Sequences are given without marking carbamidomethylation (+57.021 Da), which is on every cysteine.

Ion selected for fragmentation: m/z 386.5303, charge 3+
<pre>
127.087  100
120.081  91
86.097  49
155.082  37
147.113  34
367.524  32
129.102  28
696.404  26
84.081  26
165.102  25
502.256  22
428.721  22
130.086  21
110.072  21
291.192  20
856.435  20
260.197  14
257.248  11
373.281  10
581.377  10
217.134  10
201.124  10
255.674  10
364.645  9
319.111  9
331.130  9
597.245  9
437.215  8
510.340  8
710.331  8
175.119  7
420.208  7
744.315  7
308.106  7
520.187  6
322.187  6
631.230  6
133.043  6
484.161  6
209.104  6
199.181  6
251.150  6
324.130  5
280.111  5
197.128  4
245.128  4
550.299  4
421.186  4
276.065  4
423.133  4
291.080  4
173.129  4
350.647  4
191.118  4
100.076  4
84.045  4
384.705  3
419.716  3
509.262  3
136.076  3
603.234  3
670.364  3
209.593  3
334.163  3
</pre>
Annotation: 147.113 [y1]; 260.197 [y2]; 373.281 [y3]; 510.340 [y4]; 255.674 [y4^2]; 581.377 [y5]; 291.192 [y5^2]; 696.404 [y6]; 856.435 [y7]; 428.721 [y7^2]; 502.256 [y8^2]; 367.524 [y9^3]; 155.082 [b2]; 129.102 [y1-18]; 130.086 [y1-17]; 419.716 [y7-18^2]; 420.208 [y7-17^2]; 127.087 [a2]; 209.104 [internal-AH]; 217.134 [internal-PF-28]; 245.128 [internal-PF]; 251.150 [internal-HL]; 276.065 [internal-CD]; 280.111 [internal-FC-28]; 308.106 [internal-FC]; 322.187 [internal-AHL]; 324.130 [internal-DAH]; 423.133 [internal-FCD]; 437.215 [internal-DAHL]; 484.161 [internal-CDAH]; 520.187 [internal-PFCD]; 84.081 [imm. K-17]; 86.097 [imm. L/I]; 110.072 [imm. H]; 120.081 [imm. F]; 133.043 [imm. C(cam)]
Peptide: GPFCDAHLLK - 0.99
PTMs: only the fixed ones | Elemental formula: C52H80N14O14S | Precursor error: -0.7 ppm | Share of listed intensity explained: 80% | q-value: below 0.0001 | From protein: Small ribosomal subunit protein uS19 (rpsS, Q0K623) | Protein positions: 8-17 | Neutral mass: 1156.569 Da | Order taken from the database: none

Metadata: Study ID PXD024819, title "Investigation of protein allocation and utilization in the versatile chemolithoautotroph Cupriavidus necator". In terms of species, the sample is from Cupriavidus necator H16. The study asks how the chemolithoautotroph Cupriavidus necator H16 allocates its proteome across growth conditions. Cells were grown in chemostats limited by fructose, formate, succinate or ammonium, with the dilution (growth) rate raised stepwise from 0.05 to 0.25 per hour. Steady-state proteomes were quantified label-free and used to constrain a resource balance analysis model. Sample conditions: strain: H16 (DSM 428); genome: GCA_000009285.2; material: whole cells; setting: chemostat steady state; medium: minimal medium, ammonium limitation (fructose carbon source); dilution rate: 0.25 per hour. Cleaved with trypsin. Mass spectrometer Q Exactive HF, fragmentation HCD.